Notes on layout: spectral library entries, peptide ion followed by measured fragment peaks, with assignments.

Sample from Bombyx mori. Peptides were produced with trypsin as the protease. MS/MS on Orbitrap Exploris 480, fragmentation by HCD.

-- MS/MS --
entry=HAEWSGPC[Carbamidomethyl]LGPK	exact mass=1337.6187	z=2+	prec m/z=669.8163
147.113=12 <y(1)+>;
155.081=6 <int GP>;
159.092=6 <Imm-W>;
175.119=19;
181.109=48 <a(2)+>;
187.144=8;
204.135=8;
209.104=100 <b(2)+>;
215.140=6;
234.124=12;
244.166=20 <y(2)+>;
246.157=26;
255.146=13;
260.140=13;
272.172=12;
288.135=12;
301.188=28 <y(3)+>;
320.136=34 <b(3)-H2O+>;
338.147=21 <b(3)+>;
353.155=7;
370.211=10;
398.206=16;
414.273=11 <y(4)+>;
496.231=6;
580.284=6;
651.366=10;
652.347=14;
653.341=6;
660.814=10 <parent-H2O++>;
717.346=6;
728.378=24 <y(7)+>;
815.411=38 <y(8)+>;
831.429=6;
937.429=14;
1001.489=34 <y(9)+>;
1050.517=12;
1095.477=7 <b(10)+>;
1112.521=9 <y(10)-H2O+>;
1130.534=50 <y(10)+>;
1201.571=40 <y(11)+>
Est. probability: 0.99